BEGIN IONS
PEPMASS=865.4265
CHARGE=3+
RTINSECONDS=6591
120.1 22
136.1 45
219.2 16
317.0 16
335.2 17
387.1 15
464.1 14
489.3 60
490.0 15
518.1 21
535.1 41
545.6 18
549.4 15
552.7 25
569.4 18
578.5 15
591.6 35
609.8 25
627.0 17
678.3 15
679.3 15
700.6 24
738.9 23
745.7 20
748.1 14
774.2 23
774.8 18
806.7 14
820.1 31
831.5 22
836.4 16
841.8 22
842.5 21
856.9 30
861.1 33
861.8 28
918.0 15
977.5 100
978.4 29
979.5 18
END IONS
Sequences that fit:
#1 AFMPPQGLLLIAAYMPETWEC(+57.02)R (good, 90%)
Modified residues: carbamidomethylation on C21 | Elemental formula: C119H180N28O31S3 | Monoisotopic mass: 2593.2531 Da | Precursor mass error: +1.7 ppm | Explained intensity: 41% | Neutral mass: 2593.258 Da | Order taken from the database: A1-F2, M3-L8, A13-M15, P16-W19, C21-R22
Explained peaks: imm F 120.1 | imm Y 136.1 | b2 219.2 | y2 335.2 | y3 464.1 | y7++ 489.3 | b11++ 591.6 | b12++ 627.0 | y13++ 820.1 | b8 842.5 | y7 977.5 | y7 isotope 978.4

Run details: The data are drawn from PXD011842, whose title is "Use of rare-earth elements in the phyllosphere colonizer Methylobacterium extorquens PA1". The sample was taken from Methylorubrum extorquens PA1. Experimental condition: strain: PA1; material: bacterial cells. The protein sample was treated with trypsin for digestion. Fragmentation was carried out by HCD, with Orbitrap Fusion as the instrument. Fragment m/z values are accurate only to about 0.5.